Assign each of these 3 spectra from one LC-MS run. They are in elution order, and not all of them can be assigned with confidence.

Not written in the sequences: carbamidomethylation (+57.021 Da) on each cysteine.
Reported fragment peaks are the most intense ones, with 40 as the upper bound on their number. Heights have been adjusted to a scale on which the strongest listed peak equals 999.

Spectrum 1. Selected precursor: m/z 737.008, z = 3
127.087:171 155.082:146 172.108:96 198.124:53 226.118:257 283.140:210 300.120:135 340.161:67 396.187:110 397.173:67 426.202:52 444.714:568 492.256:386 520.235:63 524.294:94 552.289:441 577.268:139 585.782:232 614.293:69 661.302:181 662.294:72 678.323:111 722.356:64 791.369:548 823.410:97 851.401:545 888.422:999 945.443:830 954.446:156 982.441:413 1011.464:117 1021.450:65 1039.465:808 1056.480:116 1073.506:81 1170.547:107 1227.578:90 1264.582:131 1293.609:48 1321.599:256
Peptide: RGPP(+15.99)GAP(+15.99)GEMGPQGPP(+15.99)GEP(+15.99)GFR
Confidence in the match: likely, 65%
Assigned peaks:
* 888.42 = y8+
* 945.44 = y9+
* 1039.47 = b11+
* 444.71 = y8++
* 791.37 = y7+
* 851.40 = b9+
* 552.29 = b6+
* 982.44 = b10+
* 492.26 = y4+
* 226.12 = int(PQ)
* 1321.60 = b14+
* 585.78 = y11++
* 283.14 = int(GPQ)
* 661.30 = b14++
* 127.09 = int(GP-CO)
* 954.45 = a10+
* 155.08 = int(GP)
* 577.27 = y11-NH3++
* 300.12 = int(P(+15.99)GE)
* 1264.58 = b13+
* 1011.46 = a11+
* 1056.48 = y10-NH3+
* 678.32 = y6+
* 396.19 = y7++
* 1170.55 = y11+
* 823.41 = a9+
* 524.29 = a6+
* 1227.58 = y12+
* 1073.51 = y10+
* 614.29 = y12++
* 340.16 = int(GPQG)
* 397.17 = int(PP(+15.99)GE)
* 1021.45 = b11-H2O+
* 722.36 = b8+
* 520.24 = b11++
* 198.12 = int(PQ-CO)
* 426.20 = b9++
* 1293.61 = a14+

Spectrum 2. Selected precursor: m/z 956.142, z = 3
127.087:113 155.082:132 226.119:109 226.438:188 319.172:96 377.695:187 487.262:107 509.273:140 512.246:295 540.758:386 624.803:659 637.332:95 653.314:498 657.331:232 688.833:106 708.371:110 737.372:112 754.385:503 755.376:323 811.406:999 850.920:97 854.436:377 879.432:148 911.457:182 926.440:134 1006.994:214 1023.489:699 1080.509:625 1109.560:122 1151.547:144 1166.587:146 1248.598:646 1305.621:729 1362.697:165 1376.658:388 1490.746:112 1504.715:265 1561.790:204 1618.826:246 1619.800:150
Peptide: GDAGAP(+15.99)GERGPPGLAGAPGLRGGAGPP(+15.99)GPEGGK
Confidence in the match: unlikely, 15%
Not ruled out: GDAGAPGERGPP(+15.99)GLAGAPGLRGGAGPP(+15.99)GPEGGK (unlikely, 15%)
The doubt is over which residue is modified.
Assigned peaks for the leading candidate:
* 811.41 = y9+
* 624.80 = b14++
* 1248.60 = b14+
* 754.39 = y8+
* 1376.66 = b16+
* 1618.83 = y19+
* 657.33 = y7+
* 377.70 = y8++
* 1490.75 = y17+
* 737.37 = y17-NH3++
* 226.12 = int(GAP)
* 688.83 = b16++

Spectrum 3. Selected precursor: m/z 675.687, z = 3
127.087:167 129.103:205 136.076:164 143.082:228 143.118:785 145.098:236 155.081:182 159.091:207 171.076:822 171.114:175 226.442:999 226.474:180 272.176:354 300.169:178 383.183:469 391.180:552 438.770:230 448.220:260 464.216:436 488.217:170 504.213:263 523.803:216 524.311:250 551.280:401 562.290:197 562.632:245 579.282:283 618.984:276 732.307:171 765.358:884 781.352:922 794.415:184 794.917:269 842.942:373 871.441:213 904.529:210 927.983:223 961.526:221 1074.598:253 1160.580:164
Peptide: GLP(+15.99)GPP(+15.99)GIKGPAGIP(+15.99)GFP(+15.99)GM(+15.99)K
Confidence in the match: unlikely, 35%
Assigned peaks:
* 781.35 = y7+
* 143.12 = a2+
* 391.18 = y7++
* 464.22 = y4+
* 551.28 = b6+
* 842.94 = y17++
* 618.98 = y19+++
* 794.92 = y16++ iso1
* 1074.60 = b12+
* 927.98 = y19++
* 871.44 = y18++
* 129.10 = y1-H2O+
* 794.42 = y16++
* 171.11 = b2+
* 488.22 = int(P(+15.99)GFP(+15.99)G)

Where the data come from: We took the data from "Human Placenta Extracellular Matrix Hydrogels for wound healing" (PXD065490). This sample is of Homo sapiens origin. The sample: material: decellularized placental extracellular matrix. The protease used was trypsin. Mass spectrometer used: Orbitrap Exploris 480.